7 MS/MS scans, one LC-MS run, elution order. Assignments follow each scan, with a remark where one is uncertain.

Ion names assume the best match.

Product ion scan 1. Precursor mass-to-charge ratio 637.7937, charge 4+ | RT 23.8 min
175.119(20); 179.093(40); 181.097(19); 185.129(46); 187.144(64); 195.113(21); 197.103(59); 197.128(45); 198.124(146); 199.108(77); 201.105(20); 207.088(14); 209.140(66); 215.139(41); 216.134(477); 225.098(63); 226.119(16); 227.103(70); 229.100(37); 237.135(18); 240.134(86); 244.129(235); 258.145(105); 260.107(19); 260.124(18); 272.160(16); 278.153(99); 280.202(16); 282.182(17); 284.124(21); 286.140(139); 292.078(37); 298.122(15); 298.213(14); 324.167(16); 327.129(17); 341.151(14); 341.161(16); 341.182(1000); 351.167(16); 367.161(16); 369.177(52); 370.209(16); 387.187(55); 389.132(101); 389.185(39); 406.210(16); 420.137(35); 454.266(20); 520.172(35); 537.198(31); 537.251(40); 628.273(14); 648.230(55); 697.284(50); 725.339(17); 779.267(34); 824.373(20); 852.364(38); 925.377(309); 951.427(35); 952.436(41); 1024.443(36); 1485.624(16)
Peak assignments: 925.377 = y7, 286.140 = b3, 258.145 = a3, 389.132 = internal PMC(cam), 278.153 = y2, 648.230 = internal PMC(cam)MQ, 387.187 = b4, 369.177 = b4-H2O, 697.284 = y5, 537.251 = y4, 389.185 = y3-NH3, 1024.443 = y8, 420.137 = internal C(cam)MQ, 520.172 = internal PMC(cam)M, 779.267 = internal PMC(cam)MQM, 284.124 = internal PEG, 260.124 = internal TAS, 406.210 = y3, 272.160 = internal GIT, 324.167 = internal SHV, 628.273 = internal PEGTGW
Potential peptides:
#1 DGITASKPEGTGWSHVPMC(cam)MQMK - 0.90

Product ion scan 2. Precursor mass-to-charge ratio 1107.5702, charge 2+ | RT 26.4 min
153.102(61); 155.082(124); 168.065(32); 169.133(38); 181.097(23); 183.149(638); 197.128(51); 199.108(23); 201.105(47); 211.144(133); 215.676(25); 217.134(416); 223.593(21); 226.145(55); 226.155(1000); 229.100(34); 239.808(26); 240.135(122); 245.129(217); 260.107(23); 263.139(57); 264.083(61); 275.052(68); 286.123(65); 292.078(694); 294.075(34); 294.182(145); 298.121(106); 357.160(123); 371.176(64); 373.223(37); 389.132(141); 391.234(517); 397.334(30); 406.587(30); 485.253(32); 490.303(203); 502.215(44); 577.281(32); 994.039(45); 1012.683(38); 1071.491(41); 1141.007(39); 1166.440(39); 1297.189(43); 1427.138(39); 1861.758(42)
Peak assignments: 292.078 = b2, 391.234 = y3, 490.303 = y4, 294.182 = y2, 389.132 = b3, 357.160 = internal PMQ, 286.123 = internal PGM, 371.176 = internal C(cam)PL, 264.083 = a2, 502.215 = b4, 373.223 = y3-H2O, 485.253 = internal KPMQ
Potential peptides:
#1 MC(cam)PLPKPMQKPGMIDVPFK - 0.90

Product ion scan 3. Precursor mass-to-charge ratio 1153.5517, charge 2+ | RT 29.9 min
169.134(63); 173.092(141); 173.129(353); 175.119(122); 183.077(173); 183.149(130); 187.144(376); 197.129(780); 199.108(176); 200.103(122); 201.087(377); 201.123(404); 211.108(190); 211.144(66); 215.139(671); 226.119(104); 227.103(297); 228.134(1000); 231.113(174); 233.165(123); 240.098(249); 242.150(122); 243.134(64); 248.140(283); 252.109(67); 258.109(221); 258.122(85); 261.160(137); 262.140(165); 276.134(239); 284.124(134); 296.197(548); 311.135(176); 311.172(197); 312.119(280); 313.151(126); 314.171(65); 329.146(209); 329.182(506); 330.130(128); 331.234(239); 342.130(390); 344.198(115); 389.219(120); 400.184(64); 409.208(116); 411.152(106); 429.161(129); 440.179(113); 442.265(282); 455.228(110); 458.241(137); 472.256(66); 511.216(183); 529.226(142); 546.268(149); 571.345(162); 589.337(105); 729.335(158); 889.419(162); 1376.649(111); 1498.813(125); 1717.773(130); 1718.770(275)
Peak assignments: 197.129 = b2-H2O, 215.139 = b2, 296.197 = b3-H2O, 329.182 = internal TVQ, 342.130 = internal PED, 187.144 = a2, 442.265 = b4, 311.172 = internal TVQ-H2O, 262.140 = y2, 889.419 = y7, 546.268 = y4, 1717.773 = y15, 429.161 = internal PEDS, 409.208 = y3, 1376.649 = y12, 589.337 = b5, 472.256 = internal VQFP
Potential peptides:
#1 ITVQFPEDSVSDVTQNHFDK - 0.90

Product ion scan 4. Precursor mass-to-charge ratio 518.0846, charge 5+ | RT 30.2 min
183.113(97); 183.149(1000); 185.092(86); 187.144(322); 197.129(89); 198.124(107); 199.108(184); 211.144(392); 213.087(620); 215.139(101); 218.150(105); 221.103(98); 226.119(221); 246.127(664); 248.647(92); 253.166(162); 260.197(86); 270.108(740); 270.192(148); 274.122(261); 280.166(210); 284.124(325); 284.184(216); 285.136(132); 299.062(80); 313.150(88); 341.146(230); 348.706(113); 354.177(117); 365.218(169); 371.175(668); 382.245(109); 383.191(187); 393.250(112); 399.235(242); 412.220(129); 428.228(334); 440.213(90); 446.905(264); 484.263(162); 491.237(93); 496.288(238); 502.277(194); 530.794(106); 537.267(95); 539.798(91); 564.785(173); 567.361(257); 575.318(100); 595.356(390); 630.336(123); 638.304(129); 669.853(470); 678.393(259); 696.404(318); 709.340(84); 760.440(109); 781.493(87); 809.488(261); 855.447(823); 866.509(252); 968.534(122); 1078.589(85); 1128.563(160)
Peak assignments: 183.149 = internal PI-CO, 855.447 = y7, 270.108 = internal GPD, 371.175 = internal PIC(cam), 246.127 = internal IC(cam)-CO, 213.087 = internal PD, 669.853 = y11++, 211.144 = internal PI, 595.356 = b5, 428.228 = y7++, 284.124 = internal PDA, 187.144 = internal TL-CO, 696.404 = b6, 446.905 = y11+++, 274.122 = internal IC(cam), 809.488 = b7, 678.393 = b6-H2O, 567.361 = a5, 866.509 = b8, 399.235 = b3, 496.288 = b4, 341.146 = internal GPDA, 226.119 = internal PQ, 502.277 = y4, 383.191 = internal LGPD, 564.785 = y9++, 365.218 = y3, 253.166 = b2-NH3, 484.263 = y4-H2O, 1128.563 = y9, 270.192 = b2, 285.136 = internal HF, 638.304 = internal PQQHF, 630.336 = y5, 968.534 = y8, 354.177 = internal PQQ, 348.706 = b6++, 198.124 = internal PQ-CO, 530.794 = b10-H2O++, 218.150 = y2, 215.139 = internal TL, 575.318 = b11++, 183.113 = y3++, 491.237 = internal PQQH, 248.647 = b4++, 539.798 = b10++, 197.129 = internal PV, 781.493 = a7, 185.092 = internal PD-CO, 1078.589 = b10, 709.340 = internal PQQHFA
Potential peptides:
#1 LREPVTLGPDAVPIC(cam)LPQQHFAK - 0.99

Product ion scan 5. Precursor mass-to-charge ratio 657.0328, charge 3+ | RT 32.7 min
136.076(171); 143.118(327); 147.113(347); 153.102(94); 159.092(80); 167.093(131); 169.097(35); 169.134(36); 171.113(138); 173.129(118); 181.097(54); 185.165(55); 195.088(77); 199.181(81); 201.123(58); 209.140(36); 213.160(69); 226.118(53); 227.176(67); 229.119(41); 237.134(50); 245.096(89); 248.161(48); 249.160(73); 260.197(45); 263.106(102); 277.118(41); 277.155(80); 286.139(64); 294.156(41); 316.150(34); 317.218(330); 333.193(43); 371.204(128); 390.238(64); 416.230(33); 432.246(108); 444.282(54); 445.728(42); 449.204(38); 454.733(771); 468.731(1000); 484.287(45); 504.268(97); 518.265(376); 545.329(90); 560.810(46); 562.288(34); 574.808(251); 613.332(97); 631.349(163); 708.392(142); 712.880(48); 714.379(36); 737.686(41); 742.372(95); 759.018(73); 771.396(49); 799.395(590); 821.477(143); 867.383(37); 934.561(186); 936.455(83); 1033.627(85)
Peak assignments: 468.731 = b8++, 799.395 = b7, 518.265 = b9++, 147.113 = y1, 317.218 = y3, 143.118 = internal GL-CO, 574.808 = b10++, 934.561 = y8, 136.076 = Imm-Y, 631.349 = b11++, 821.477 = y7, 708.392 = y6, 171.113 = internal GL, 167.093 = internal GH-CO, 371.204 = b3, 432.246 = y4, 613.332 = b5, 742.372 = b6, 545.329 = y5, 1033.627 = y9, 936.455 = b8, 199.181 = internal II-CO, 277.155 = internal IY, 195.088 = internal GH, 249.160 = internal IY-CO, 213.160 = internal VI, 227.176 = internal II, 286.139 = internal LDG, 390.238 = internal IIY, 201.123 = internal DL-CO, 185.165 = internal VI-CO, 237.134 = internal HV, 771.396 = a7, 712.880 = b12++, 484.287 = b4, 260.197 = y2, 229.119 = internal DL, 294.156 = internal GHV, 449.204 = internal YLDG, 714.379 = a6, 209.140 = internal HV-CO
Potential peptides:
#1 RVDLEEGHVIIYLDGLK - 0.50
#2 RVDLEEGHVIIYIDGLK - 0.50
Leucine and isoleucine cannot be told apart here.

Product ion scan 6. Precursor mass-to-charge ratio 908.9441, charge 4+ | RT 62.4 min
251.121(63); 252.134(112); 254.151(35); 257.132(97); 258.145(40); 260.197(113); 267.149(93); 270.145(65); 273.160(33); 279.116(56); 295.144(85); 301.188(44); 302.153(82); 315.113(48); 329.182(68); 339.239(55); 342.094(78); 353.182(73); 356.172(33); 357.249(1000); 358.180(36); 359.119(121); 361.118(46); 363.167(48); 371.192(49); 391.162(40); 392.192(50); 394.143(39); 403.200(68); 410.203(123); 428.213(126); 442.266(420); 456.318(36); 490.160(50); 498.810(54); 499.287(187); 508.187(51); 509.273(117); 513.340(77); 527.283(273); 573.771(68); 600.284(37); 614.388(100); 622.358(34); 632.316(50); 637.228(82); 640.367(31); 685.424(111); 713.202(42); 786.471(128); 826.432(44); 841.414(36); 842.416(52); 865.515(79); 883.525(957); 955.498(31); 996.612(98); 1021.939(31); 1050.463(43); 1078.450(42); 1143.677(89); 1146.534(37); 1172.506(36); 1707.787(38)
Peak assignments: 357.249 = y3, 883.525 = y9, 442.266 = y9++, 527.283 = internal PTATGV, 786.471 = y8, 428.213 = internal PTATG, 359.119 = internal DNE, 260.197 = y2, 252.134 = internal PTA-H2O, 685.424 = y7, 614.388 = y6, 996.612 = y10, 267.149 = internal FF-CO, 1143.677 = y11, 295.144 = internal FF, 302.153 = b3, 865.515 = y9-H2O, 513.340 = y5, 329.182 = internal ATGV, 403.200 = b4, 270.145 = internal PTA, 251.121 = internal FM-CO, 279.116 = internal FM, 339.239 = y3-H2O, 498.810 = y10++, 508.187 = internal FMDN, 490.160 = internal MDNE, 371.192 = internal PTAT, 361.118 = internal MDN, 1050.463 = b18++, 258.145 = internal TGV, 391.162 = internal NEF, 394.143 = internal FMD, 600.284 = b6-H2O, 456.318 = y4, 254.151 = internal GVP, 356.172 = internal FAH
Potential peptides:
#1 GLMTNTDNEVFAHYIFMDNEFFLPTATGVPLK - 0.90

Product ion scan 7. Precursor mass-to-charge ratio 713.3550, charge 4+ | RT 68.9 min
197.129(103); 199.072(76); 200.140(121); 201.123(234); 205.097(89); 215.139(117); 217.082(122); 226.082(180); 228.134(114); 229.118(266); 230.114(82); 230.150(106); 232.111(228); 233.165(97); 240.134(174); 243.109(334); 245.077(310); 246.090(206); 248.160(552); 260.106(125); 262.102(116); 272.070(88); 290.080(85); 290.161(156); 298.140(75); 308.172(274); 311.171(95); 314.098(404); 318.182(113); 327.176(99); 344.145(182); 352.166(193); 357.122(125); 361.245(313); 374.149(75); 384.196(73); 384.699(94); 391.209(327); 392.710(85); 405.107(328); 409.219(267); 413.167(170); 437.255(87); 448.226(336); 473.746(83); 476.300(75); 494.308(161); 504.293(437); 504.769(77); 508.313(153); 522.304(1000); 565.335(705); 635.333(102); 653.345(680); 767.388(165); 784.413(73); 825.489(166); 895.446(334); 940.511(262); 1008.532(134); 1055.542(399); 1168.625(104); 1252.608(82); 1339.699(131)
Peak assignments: 522.304 = b5, 565.335 = y5, 653.345 = b6, 248.160 = y2, 504.293 = b5-H2O, 1055.542 = y9, 448.226 = b8++, 243.109 = internal NQ, 895.446 = b8, 405.107 = internal DEC(cam), 391.209 = b4-H2O, 361.245 = y3, 245.077 = internal DE, 308.172 = b3, 409.219 = b4, 229.118 = internal ID, 940.511 = y8, 201.123 = internal ID-CO, 232.111 = internal C(cam)V-CO, 246.090 = internal MN, 352.166 = internal FGF, 344.145 = internal LDD, 825.489 = y7, 767.388 = b7, 494.308 = a5, 290.161 = b3-H2O, 508.313 = y4, 1008.532 = b9, 1339.699 = y12, 260.106 = internal C(cam)V, 217.082 = internal DE-CO, 200.140 = internal NL-CO, 215.139 = internal IT, 228.134 = internal NL, 318.182 = internal LFG, 230.150 = y2-H2O, 1168.625 = y10, 197.129 = internal IT-H2O, 635.333 = b6-H2O, 327.176 = b6++, 205.097 = internal FG, 272.070 = internal EC(cam)-H2O, 290.080 = internal EC(cam), 1252.608 = b11, 504.769 = b9++, 374.149 = internal MNQ, 384.196 = b7++
Potential peptides:
#1 HGITIMNQIDEC(cam)VGNLDDLFGFLTK - 0.99

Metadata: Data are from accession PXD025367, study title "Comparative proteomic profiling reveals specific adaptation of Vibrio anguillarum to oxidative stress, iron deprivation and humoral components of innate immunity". Conditions of this sample: organism: Vibrio anguillarum. The protease here was trypsin. Tandem mass spectra were obtained on Q Exactive by means of HCD fragmentation.